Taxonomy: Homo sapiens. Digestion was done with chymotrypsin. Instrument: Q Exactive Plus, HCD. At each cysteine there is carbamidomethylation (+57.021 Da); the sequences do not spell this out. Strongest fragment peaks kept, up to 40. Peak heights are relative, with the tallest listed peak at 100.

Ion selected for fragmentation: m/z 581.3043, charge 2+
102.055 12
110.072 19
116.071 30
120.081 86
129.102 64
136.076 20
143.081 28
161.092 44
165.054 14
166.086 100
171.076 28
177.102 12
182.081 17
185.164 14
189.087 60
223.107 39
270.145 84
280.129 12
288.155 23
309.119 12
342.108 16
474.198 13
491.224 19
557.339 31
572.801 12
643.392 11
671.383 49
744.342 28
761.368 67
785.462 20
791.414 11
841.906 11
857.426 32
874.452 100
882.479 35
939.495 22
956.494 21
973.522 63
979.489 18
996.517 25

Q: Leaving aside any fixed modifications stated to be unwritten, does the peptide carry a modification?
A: The answer is no.

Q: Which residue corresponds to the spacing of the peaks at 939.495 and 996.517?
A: Between the peaks lies a gap of 57.022, matching glycine (G), for which the residue mass is 57.021.

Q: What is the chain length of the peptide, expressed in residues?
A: A total of 11 residues.

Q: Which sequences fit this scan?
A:
  STVIRNPNGGF (prob. 0.99)

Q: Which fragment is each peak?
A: immonium F = 120.081, a2 = 161.092, y1 = 166.086, b2-18 = 171.076, b2 = 189.087, y2 = 223.107, b3-18 = 270.145, y3 = 280.129, b3 = 288.155, y5-17 = 474.198, y5 = 491.224, b5 = 557.339, a6 = 643.392, b6 = 671.383, y7-17 = 744.342, y7 = 761.368, y8-17 = 857.426, y8 = 874.452, b8 = 882.479, b9 = 939.495, y9-17 = 956.494, y9 = 973.522, b10-17 = 979.489, b10 = 996.517

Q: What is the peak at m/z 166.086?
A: What appears at m/z 166.086 is y1, namely the last residue (F), charge 1+.

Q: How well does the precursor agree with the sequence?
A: The error is +0.2 ppm, given a calculated m/z of 581.3042.